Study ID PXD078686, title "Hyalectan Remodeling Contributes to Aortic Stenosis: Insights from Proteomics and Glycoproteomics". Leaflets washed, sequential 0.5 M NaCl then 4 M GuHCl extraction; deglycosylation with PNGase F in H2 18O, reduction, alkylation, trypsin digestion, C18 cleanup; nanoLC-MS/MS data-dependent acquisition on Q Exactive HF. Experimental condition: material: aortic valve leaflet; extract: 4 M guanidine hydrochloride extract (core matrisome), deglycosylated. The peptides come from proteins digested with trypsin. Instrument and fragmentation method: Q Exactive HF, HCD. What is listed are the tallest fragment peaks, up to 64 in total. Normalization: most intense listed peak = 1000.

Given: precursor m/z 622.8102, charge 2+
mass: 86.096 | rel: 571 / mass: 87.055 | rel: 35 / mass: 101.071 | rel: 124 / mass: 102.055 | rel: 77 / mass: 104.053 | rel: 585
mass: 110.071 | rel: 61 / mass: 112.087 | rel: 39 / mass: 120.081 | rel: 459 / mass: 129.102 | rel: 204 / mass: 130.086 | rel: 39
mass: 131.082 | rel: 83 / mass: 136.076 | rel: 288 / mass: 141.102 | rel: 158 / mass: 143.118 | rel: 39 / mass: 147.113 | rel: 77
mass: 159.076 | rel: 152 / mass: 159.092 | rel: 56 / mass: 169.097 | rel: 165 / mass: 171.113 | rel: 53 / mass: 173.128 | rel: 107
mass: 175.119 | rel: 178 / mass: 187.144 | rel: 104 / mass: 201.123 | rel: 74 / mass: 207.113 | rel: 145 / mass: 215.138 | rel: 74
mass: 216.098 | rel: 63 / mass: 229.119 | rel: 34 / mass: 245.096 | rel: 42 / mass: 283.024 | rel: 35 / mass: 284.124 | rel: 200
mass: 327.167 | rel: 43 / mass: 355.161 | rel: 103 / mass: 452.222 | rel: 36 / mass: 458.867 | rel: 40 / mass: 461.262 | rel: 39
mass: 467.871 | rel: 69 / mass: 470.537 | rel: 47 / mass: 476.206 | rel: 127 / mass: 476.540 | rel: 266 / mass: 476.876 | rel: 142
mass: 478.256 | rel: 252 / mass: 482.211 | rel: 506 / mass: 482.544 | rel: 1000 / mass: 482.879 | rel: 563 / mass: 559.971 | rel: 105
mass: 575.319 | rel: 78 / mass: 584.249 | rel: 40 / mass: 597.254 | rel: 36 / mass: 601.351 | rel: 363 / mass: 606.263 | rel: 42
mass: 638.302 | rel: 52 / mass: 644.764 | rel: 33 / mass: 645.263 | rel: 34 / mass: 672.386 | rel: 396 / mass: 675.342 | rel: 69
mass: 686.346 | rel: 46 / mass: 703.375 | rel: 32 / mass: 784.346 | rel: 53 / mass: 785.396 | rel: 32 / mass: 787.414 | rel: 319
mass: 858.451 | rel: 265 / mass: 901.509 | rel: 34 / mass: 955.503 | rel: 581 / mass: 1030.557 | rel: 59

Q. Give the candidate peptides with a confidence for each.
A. SAMPADAPLCLR
Confidence: firm, 99%

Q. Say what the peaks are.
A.
- imm(L/I), 86.10
- imm(M), 104.05
- imm(R-NH3), 112.09
- a2, 131.08
- b2, 159.08
- y1, 175.12
- PAD internal, 284.12
- PADA internal, 355.16
- y9++, 478.26
- y5, 601.35
- y6, 672.39
- y7, 787.41
- y8, 858.45
- y9, 955.50

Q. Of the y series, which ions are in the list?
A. y1, y5, y6, y7, y8 and y9.

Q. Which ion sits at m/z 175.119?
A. Peak m/z 175.119 -> y1: the last residue (R), charge 1+.

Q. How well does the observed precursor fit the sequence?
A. The error is +0.4 ppm, given a calculated m/z of 622.8099.